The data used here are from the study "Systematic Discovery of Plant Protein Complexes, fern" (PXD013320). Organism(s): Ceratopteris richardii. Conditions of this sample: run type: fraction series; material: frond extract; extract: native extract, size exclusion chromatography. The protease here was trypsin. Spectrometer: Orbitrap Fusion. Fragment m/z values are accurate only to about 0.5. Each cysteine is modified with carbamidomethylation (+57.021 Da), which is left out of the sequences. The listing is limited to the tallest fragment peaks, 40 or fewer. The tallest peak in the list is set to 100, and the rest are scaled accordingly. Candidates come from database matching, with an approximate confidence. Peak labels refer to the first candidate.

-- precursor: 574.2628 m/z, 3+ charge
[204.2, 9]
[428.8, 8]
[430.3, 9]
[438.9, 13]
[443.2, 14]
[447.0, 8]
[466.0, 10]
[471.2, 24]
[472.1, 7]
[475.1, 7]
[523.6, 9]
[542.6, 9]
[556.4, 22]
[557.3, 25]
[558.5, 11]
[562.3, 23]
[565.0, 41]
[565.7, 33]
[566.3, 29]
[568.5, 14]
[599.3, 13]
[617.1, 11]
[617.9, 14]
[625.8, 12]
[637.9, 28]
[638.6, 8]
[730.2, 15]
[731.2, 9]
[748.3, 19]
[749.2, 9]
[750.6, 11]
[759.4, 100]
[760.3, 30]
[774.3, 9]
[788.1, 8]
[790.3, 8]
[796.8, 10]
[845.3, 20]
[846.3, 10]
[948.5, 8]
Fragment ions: 759.4 b12^2; 637.9 b10^2; 471.2 b4; 562.3 y5; 845.3 b7; 748.3 y6; 730.2 b6 or y6-H2O; 568.5 p-H2O^3; 443.2 a4; 599.3 b5; 438.9 y7^2; 625.8 y10^2; 846.3 b7 isotope; 204.2 y2; 749.2 y6 isotope; 447.0 y4; 788.1 b13^2; 472.1 b4 isotope
Proposed sequence: RQADQMDKWDQDGK, probability 99%
Mods: none | Calculated mass: 1719.7635 Da | Error: +1.8 ppm | Bond coverage: 8 of 13 | Protein: Uncharacterized protein (KP509_26G010800, A0A8T2RKP7) | Location: 223-236 | Taxon: Ceratopteris richardii | Measured neutral mass: 1719.767 Da